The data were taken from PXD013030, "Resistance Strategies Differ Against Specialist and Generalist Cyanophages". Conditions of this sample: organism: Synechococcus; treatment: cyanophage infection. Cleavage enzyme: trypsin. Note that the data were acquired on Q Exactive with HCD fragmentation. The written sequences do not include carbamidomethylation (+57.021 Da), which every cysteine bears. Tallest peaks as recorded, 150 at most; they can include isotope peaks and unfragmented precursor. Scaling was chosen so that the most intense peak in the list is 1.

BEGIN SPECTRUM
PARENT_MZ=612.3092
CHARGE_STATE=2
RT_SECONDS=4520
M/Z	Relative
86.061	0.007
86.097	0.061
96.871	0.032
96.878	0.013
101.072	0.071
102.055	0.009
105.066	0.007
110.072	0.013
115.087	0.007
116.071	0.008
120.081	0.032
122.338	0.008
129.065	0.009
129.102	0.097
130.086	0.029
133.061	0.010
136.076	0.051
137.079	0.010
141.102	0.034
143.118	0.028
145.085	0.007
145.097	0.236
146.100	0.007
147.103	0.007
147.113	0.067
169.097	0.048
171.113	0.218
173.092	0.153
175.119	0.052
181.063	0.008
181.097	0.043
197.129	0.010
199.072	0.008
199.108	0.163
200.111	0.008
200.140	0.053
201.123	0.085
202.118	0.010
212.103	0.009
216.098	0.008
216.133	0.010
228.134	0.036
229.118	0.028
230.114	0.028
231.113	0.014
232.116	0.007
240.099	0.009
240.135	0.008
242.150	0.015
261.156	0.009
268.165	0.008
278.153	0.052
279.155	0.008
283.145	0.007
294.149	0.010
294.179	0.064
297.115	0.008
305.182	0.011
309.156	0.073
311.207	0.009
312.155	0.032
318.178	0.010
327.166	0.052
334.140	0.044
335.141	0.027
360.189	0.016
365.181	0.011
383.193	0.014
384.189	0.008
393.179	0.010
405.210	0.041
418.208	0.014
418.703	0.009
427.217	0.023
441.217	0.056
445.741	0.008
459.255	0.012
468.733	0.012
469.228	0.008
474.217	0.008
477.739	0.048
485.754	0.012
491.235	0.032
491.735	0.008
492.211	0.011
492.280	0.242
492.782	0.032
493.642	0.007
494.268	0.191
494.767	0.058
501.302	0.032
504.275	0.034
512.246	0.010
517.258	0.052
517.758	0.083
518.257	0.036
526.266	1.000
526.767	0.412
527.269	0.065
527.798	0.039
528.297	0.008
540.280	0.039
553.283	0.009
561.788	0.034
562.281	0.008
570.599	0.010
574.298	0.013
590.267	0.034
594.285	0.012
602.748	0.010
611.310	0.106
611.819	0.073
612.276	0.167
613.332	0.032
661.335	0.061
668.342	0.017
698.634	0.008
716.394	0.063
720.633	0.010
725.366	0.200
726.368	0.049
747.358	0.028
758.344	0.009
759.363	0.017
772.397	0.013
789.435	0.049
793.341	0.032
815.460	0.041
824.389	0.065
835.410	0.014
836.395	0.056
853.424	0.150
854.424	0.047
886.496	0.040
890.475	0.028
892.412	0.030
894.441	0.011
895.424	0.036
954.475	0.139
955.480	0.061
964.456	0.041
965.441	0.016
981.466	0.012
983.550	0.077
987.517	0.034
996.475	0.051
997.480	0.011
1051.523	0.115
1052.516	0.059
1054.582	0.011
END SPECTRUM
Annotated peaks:
m/z 147.113: y(1) +K
m/z 294.179: y(2) +F
m/z 441.217: y(3) +M(ox)
m/z 540.280: y(4) +V
m/z 668.342: y(5) +Q
m/z 725.366: y(6) +G
m/z 853.424: y(7) +Q
m/z 427.217: y(7)^2
m/z 954.475: y(8) +T
m/z 477.739: y(8)^2
m/z 1051.523: y(9) +P
m/z 526.266: y(9)^2
m/z 561.788: y(10)^2 +A
m/z 173.092: b(2) +TA
m/z 129.102: y(1)-H2O
m/z 130.086: y(1)-NH3
m/z 836.395: y(7)-NH3
m/z 418.703: y(7)-NH3^2
m/z 890.475: y(8)-CH4SO
m/z 445.741: y(8)-CH4SO^2
m/z 468.733: y(8)-H2O^2
m/z 469.228: y(8)-NH3^2
m/z 494.268: y(9)-CH4SO^2
m/z 517.258: y(9)-H2O^2
m/z 517.758: y(9)-NH3^2
m/z 145.097: a(2)
m/z 242.150: a(3)
m/z 141.102: internal AP-CO
m/z 169.097: internal AP
m/z 171.113: internal PT-CO
m/z 181.097: internal PT-H2O
m/z 199.108: internal PT
m/z 200.140: internal QV-CO
m/z 202.118: internal TQ-CO
m/z 212.103: internal TQ-H2O
m/z 228.134: internal QV
m/z 230.114: internal TQ
m/z 309.156: internal PTQ-H2O
m/z 327.166: internal PTQ
m/z 384.189: internal PTQG
m/z 512.246: internal PTQGQ
m/z 101.072: imm. Q
m/z 120.081: imm. F
m/z 146.100: a(2) M+1
m/z 200.111: internal PT M+1
m/z 494.767: y(9)-CH4SO^2 M+1
m/z 518.257: y(9)-NH3^2 M+1
m/z 526.767: y(9)^2 M+1
m/z 527.269: y(9)^2 M+2
m/z 726.368: y(6) M+1
m/z 854.424: y(7) M+1
m/z 955.480: y(8) M+1
Sequences that fit: {"TAPTQGQVM(ox)FK": "99%"}
Order taken from the database: none